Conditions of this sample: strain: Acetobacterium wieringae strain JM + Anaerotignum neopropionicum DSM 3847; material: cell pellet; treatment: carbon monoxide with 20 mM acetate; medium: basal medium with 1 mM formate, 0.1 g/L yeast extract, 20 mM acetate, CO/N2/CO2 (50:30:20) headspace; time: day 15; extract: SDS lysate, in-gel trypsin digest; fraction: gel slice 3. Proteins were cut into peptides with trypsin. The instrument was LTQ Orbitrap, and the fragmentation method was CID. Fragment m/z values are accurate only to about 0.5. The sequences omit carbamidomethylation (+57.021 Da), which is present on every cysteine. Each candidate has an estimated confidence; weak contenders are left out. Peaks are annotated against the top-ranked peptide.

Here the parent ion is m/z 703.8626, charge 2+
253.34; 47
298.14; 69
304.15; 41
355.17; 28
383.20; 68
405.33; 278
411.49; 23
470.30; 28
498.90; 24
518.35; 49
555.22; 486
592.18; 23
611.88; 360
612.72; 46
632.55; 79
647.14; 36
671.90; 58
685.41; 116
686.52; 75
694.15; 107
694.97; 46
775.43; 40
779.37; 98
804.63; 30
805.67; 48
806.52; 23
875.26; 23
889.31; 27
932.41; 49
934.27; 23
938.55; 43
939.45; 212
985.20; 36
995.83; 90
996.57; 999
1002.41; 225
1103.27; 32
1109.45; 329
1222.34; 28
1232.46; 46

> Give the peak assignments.
304.15 → y2
405.33 → y3
518.35 → y4
632.55 → y5
779.37 → y6
939.45 → y7
470.30 → y7++
996.57 → y8
498.90 → y8++
1109.45 → y9
555.22 → y9++
611.88 → y10++
298.14 → b3
411.49 → b4
775.43 → b7
889.31 → b8
1002.41 → b9
1232.46 → b11
383.20 → a4

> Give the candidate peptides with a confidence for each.
  IAILGCM(+15.99)NITER: 0.99

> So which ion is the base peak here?
m/z: 996.57 | Ion: y8 | Description: the last 8 residues (GCMNITER), charge 1+

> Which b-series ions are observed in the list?
b3, b4, b7, b8, b9 and b11.